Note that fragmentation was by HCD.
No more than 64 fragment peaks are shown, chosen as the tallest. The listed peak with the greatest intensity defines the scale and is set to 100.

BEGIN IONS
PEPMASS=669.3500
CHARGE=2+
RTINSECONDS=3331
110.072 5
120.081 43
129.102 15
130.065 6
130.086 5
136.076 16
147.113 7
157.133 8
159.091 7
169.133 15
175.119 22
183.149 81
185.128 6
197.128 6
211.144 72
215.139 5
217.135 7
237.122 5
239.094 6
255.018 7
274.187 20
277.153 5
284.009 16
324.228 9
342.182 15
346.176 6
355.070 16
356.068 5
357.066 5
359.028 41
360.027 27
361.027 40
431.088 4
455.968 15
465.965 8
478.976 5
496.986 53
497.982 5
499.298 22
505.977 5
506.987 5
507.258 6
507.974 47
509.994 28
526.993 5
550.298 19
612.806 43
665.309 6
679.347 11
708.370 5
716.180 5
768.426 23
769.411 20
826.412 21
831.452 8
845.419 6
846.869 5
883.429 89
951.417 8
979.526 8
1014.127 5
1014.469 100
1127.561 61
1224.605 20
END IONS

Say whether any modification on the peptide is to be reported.
No modifications to list.

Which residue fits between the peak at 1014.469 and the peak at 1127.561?
Between the peaks lies a gap of 113.092, matching leucine or isoleucine (L/I), for which the residue mass is 113.084.

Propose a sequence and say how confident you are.
IPLMGFEFEVR
P(correct): 99%

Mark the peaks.
  120.081 imm. F
  175.119 y1+
  183.149 a2+
  211.144 b2+
  274.187 y2+
  324.228 b3+
  342.182 int PLM
  550.298 y4+
  612.806 y10++
  679.347 y5+
  826.412 y6+
  883.429 y7+
  1014.469 y8+
  1127.561 y9+
  1224.605 y10+

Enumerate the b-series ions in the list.
b2 and b3.